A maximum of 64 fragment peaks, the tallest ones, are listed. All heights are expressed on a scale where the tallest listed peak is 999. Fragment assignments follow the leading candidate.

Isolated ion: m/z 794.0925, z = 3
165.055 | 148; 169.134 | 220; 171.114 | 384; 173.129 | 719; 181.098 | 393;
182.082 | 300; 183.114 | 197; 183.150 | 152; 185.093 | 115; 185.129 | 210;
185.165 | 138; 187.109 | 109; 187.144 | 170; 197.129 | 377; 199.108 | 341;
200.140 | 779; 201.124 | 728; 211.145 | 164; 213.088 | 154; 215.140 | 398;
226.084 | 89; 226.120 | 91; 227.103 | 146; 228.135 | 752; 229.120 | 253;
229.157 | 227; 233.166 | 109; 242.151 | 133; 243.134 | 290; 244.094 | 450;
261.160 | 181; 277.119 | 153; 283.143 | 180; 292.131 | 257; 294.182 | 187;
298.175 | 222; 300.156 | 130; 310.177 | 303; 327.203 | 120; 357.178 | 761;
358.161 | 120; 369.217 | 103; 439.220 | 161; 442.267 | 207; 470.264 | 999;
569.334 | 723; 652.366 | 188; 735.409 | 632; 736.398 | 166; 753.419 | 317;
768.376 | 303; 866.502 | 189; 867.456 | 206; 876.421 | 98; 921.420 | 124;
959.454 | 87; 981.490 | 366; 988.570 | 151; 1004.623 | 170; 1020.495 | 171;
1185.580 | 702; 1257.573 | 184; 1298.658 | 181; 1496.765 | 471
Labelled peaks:
310.177,y2 +YK
439.220,y3 +E
768.376,y6 +ETV
867.456,y7 +V
981.490,y8 +N
1185.580,y10 +GF
1298.658,y11 +I
1496.765,y13 +PT
171.114,b1 +(cam)-L
228.135,b2 +G
357.178,b3 +E
470.264,b4 +I
569.334,b5 +V
652.366,b6-H2O
753.419,b7-H2O
866.502,b8-H2O
200.140,a2
442.267,a4
173.129,int(VT-CO)
181.098,int(PT-H2O)
183.114,int(VT-H2O)
183.150,int(IP-CO)
187.144,int(TI-CO)
197.129,int(TI-H2O)
199.108,int(PT)
201.124,int(VT)
211.145,int(IP)
215.140,int(TI)
229.120,int(VE)
243.134,int(EI)
300.156,int(GEI)
369.217,int(PTIG)
Top candidate: (cam)-LGEIVTTIPTIGFNVETVEYK
Posterior probability: 90%
Calculated monoisotopic mass: 2379.2573 Da; Error: -0.7 ppm; Intensity explained: 68%; Cleavages seen: 13 of 20; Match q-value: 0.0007; Precursor neutral mass: 2379.256 Da; Residues whose order the peaks leave open: T6-I8, P9-T10, G12-F13, E16-V18, Y20-K21

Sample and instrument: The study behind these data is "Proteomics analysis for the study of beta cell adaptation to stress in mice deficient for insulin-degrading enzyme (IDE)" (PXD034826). This one is from Mus musculus. The sample: strain: NOD; material: pancreatic islets. Digestion protease: trypsin. Spectra from timsTOF. These are deconvoluted peaks, so an ion of higher charge, the precursor included, can appear at its 1+ m/z.